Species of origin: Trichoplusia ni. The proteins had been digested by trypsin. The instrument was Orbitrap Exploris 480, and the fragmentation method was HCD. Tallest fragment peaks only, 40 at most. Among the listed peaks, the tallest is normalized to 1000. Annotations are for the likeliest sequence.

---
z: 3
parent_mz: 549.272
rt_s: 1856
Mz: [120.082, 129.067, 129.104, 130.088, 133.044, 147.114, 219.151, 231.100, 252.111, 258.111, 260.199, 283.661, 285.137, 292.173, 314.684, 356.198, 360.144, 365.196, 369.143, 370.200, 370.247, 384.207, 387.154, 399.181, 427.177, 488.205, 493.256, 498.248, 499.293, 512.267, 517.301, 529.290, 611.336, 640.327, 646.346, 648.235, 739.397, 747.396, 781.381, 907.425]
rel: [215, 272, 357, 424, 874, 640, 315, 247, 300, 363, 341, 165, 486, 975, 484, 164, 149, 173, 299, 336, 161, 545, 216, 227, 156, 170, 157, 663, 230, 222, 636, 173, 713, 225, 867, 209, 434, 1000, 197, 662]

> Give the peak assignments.
147.114 y1 +K, 260.199 y2 +I, 517.301 y4 +EQ, 646.346 y5 +E, 747.396 y6 +T, 907.425 y7 +C[Carbamidomethyl], 384.207 b3 +VFH, 498.248 b4 +N, 611.336 b5 +L, 739.397 b6 +Q, 370.200 b6++, 129.104 y1-H2O, 130.088 y1-NH3, 370.247 y3-H2O, 499.293 y4-H2O, 365.196 y6-H2O++, 219.151 a2, 231.100 int. TE, 252.111 int. HN, 258.111 int. EQ, 285.137 int. FH, 356.198 int. NLQ, 360.144 int. TEE, 369.143 int. EEQ-H2O, 387.154 int. EEQ, 399.181 int. FHN, 488.205 int. TEEQ, 493.256 int. HNLQ, 512.267 int. FHNL, 120.082 imm(F), 133.044 imm(C(cam))

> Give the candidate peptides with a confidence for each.
VFHNLQC[Carbamidomethyl]TEEQIK
Reliability: near certain
Alternative assignments: none found

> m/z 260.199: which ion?
The signal at m/z 260.199 is annotated y2: the last 2 residues (IK), charge 1+.

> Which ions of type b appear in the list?
b3, b4, b5 and b6.

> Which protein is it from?
Conserved oligomeric Golgi complex subunit 5 (LOC113493798, A0A7E5VH32), residues 210 to 222.